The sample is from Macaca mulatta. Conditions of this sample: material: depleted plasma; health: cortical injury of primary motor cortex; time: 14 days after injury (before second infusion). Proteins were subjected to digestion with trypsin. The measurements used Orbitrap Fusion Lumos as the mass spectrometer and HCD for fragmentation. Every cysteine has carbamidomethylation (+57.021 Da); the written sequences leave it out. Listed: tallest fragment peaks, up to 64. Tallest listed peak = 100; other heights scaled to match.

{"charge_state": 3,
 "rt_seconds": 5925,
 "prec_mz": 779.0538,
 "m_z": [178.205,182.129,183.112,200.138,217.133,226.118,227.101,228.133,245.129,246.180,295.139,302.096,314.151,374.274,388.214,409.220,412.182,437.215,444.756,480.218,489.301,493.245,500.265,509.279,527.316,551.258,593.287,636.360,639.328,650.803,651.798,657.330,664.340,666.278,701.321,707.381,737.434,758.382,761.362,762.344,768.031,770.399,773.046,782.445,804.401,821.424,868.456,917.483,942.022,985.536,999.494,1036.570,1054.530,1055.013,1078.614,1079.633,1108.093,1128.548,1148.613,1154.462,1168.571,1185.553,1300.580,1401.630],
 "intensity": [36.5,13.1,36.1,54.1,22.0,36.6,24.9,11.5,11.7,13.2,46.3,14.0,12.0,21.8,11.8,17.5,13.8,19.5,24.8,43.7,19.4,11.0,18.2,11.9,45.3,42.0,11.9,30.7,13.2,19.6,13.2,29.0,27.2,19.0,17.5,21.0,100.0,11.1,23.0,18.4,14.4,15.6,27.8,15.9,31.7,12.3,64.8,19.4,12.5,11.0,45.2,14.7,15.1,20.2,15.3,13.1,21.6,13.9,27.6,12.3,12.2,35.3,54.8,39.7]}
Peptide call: QVGNKFFLTN(deam)GEMMTFDKVK, 99%
Modified residues: deamidation on N10; Formula: C105H163N25O31S2; Precursor error: +0.3 ppm; Intensity explained: 39%; Bonds covered: 12 of 19; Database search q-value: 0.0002
Interpreted peaks: {"y7": 868.456, "y11": 1300.580, "a2": 200.138, "y8": 999.494, "y12": 1401.630, "y10": 1185.553, "b7-NH3": 804.401, "y5": 636.360, "b6-NH3": 657.330, "precursor-H2O+++": 773.046, "y3": 374.274, "y11++": 650.803, "y4": 489.301, "b8-NH3": 917.483, "y12++": 701.321, "int(N(deam)GE)": 302.096, "y9": 1128.548, "y2": 246.180, "b7": 821.424, "b5-H2O": 509.279, "y10++": 593.287, "b2": 228.133}